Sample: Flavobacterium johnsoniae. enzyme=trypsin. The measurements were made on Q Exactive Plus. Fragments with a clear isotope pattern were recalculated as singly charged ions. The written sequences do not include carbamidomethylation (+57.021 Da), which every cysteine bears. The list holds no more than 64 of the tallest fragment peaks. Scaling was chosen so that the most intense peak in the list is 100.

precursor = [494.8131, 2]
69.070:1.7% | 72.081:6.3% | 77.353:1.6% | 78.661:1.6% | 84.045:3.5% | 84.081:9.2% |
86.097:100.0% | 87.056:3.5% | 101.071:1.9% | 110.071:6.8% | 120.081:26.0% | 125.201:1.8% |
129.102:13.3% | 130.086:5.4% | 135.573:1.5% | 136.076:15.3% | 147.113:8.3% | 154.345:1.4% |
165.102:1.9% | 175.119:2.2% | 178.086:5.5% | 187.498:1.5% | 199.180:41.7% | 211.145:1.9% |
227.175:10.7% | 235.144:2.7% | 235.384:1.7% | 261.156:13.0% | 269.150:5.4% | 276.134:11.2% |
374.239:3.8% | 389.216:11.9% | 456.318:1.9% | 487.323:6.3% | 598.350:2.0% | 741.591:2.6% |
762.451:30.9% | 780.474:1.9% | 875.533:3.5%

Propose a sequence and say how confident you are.
IIFQLINK
Estimated confidence: secure
Could also be: -

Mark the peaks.
84.045 imm. Q-NH3, 84.081 imm. K-NH3, 86.097 imm. L/I, 87.056 imm. N, 101.071 imm. Q, 120.081 imm. F, 129.102 y1-H2O, 130.086 y1-NH3, 147.113 y1, 199.180 a2, 227.175 b2, 261.156 y2, 276.134 FQ internal, 389.216 IFQ internal, 487.323 y4, 762.451 y6, 875.533 y7

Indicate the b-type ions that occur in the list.
b2.

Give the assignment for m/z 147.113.
The ion observed at m/z 147.113 is y1. It represents the last residue (K), charge 1+.

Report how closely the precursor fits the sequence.
Against the calculated m/z of 494.8131, the error is -0.1 ppm.